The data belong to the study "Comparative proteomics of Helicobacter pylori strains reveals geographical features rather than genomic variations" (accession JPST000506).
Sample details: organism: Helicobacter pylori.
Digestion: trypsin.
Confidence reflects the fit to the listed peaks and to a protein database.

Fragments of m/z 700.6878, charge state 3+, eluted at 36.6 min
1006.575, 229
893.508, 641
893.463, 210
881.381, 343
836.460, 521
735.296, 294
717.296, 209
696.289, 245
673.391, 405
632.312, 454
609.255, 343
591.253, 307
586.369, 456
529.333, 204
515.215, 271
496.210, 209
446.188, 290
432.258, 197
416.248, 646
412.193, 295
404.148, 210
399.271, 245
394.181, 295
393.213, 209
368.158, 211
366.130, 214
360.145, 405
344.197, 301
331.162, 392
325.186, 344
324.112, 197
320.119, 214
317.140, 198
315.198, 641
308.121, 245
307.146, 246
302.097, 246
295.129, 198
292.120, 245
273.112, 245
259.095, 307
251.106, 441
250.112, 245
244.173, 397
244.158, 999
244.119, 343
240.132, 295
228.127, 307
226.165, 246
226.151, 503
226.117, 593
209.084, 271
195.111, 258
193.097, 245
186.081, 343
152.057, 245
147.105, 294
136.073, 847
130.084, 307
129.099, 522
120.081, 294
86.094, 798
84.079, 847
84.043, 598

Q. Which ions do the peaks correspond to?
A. 84.043 = immonium Q-NH3, 84.079 = immonium K-NH3, 86.094 = immonium L/I, 130.084 = y1-NH3, 136.073 = immonium Y, 226.117 = b2-H2O, 244.158 = y2, 251.106 = int(YS), 308.121 = int(YSG), 315.198 = y3, 331.162 = b3, 366.130 = int(SDY), 368.158 = b7-H2O++, 416.248 = y4, 446.188 = b4, 529.333 = y5, 586.369 = y6, 591.253 = b5-H2O, 609.255 = b5, 673.391 = y7, 696.289 = b6, 735.296 = b7-H2O, 836.460 = y8, 881.381 = b8, 893.463 = y9, 1006.575 = y10

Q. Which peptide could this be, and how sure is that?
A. DKSDYSGQVNLGYSGITAPK
Confidence: confident

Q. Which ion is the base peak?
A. The peak at m/z 244.158 is assigned to y2, which represents the last 2 residues (PK), charge 1+.